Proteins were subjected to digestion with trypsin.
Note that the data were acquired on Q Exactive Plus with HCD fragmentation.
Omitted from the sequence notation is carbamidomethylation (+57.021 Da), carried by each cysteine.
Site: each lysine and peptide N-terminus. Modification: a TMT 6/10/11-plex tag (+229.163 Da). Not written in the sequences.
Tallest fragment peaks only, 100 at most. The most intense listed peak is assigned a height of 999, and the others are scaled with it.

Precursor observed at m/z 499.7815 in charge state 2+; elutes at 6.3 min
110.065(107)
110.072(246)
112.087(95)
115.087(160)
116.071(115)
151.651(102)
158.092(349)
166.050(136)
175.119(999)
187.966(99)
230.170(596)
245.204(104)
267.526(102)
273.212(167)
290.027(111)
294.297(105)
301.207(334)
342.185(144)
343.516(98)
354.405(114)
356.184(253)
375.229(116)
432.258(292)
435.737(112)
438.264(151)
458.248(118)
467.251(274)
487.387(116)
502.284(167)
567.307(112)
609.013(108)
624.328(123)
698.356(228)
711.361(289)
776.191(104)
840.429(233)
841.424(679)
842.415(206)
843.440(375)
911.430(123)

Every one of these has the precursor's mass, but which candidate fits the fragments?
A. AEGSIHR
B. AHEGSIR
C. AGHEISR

B, that is, AHEGSIR.

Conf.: secure
Identified fragments: y1 +R = 175.119 | y4 +GSI = 432.258 | y6 +HE = 698.356 | b1 +A = 301.207 | b2 +H = 438.264 | b3 +E = 567.307 | b4 +G = 624.328 | b5 +S = 711.361 | b5^2 = 356.184 | y1-NH3 = 158.092 | a1 = 273.212 | immonium H = 110.072 | immonium R-NH3 = 112.087 | intact tag = 230.170